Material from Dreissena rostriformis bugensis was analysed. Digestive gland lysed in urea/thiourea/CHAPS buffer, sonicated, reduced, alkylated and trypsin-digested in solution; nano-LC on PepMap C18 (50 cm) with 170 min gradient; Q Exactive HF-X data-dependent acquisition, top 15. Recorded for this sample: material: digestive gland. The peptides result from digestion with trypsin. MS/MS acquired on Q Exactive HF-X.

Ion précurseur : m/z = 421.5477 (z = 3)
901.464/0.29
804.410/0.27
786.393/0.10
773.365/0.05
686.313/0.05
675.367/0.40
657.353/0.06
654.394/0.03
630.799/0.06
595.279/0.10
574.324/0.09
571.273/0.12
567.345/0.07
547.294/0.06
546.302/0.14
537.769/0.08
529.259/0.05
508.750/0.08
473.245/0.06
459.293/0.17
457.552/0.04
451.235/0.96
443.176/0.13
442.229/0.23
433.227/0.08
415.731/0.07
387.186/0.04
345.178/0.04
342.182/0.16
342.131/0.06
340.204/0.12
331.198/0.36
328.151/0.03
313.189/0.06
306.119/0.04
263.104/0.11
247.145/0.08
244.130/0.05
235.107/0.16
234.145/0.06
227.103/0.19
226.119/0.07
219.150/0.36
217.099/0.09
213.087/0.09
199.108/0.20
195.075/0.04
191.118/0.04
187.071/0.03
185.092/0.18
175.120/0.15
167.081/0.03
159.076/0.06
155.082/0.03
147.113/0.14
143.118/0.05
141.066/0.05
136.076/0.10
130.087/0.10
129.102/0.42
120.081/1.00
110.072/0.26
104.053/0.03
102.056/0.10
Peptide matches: {"VFDPETDKPSK": "99%"}
Mods: none
Elemental formula: C56H87N13O20
Calculated monoisotopic mass: 1261.6190 Da
Mass error: +1.8 ppm
Matched intensity: 74%
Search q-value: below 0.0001
From protein: Actin-related protein 2/3 complex subunit 3 (DPMN_010265, A0A9D4MYH8)
Position in protein: 147-157
Observed mass: 1261.621 Da
Order not fixed by the main ion series: V1-F2
Peak annotations:
147.113  y1
234.145  y2
331.198  y3
459.293  y4
574.324  y5
675.367  y6
804.410  y7
901.464  y8
451.235  y8(2+)
508.750  y9(2+)
247.145  b2
129.102  y1-18
130.087  y1-17
313.189  y3-18
657.353  y6-18
786.393  y7-18
442.229  y8-18(2+)
219.150  a2
167.081  int PS-18
185.092  int PS
199.108  int PE-28
213.087  int DP
227.103  int PE
235.107  int FD-28
244.130  int DK
263.104  int FD
328.151  int PET
342.131  int DPE
345.178  int TDK
443.176  int DPET
571.273  int PETDK
102.056  Imm-E
120.081  Imm-F